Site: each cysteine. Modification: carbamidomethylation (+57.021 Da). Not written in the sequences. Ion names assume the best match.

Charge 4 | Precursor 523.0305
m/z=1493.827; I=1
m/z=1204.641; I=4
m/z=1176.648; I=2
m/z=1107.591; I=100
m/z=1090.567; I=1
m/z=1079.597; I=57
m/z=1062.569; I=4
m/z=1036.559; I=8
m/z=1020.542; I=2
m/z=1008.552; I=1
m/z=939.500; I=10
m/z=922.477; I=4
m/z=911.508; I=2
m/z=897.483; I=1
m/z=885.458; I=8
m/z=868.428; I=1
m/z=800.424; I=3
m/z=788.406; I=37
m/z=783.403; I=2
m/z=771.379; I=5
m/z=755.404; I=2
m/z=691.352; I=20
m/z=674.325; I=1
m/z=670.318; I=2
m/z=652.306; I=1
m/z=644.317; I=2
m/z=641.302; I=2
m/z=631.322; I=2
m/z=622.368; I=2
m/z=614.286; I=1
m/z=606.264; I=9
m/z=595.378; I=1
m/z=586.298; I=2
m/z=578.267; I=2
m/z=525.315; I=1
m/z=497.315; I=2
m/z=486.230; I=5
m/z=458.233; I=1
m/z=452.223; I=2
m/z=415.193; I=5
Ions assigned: y4 452.223, y6 578.267, y7 691.352, y8 788.406, y9 885.458, b3 415.193, b4 486.230, b6 670.318, b7 783.403, b8 939.500, b9 1036.559, b10 1107.591, b11 1204.641, y7-NH3 674.325, y8-NH3 771.379, y9-NH3 868.428, b6-H2O 652.306, b8-NH3 922.477, b10-NH3 1090.567, b14-H2O 1493.827, a4 458.233, a7 755.404, a8 911.508, a9 1008.552, a10 1079.597, a11 1176.648, int. PSLRPA 622.368
Candidates, best first: {"REEAPSLRPAPPPIS[Dehydrated]GGGYR": "85%"}
Chemical formula: C92H145N29O27; Monoisotopic mass: 2088.0865 Da; Mass error: +3.1 ppm; Explained intensity: 90%; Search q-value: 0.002; Source protein: Fibrinogen beta chain (FGB, P02675); Residues whose order the peaks leave open: R1-E3, P5-S6, S15-G16, G17-R20

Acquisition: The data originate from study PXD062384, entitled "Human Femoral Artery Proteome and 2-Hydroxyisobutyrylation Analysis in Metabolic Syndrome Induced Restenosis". Derived from Homo sapiens. Digestion: trypsin. Mass spectrometer used: timsTOF Pro. Fragment peaks have been charge-reduced to 1+ wherever their charge could be determined.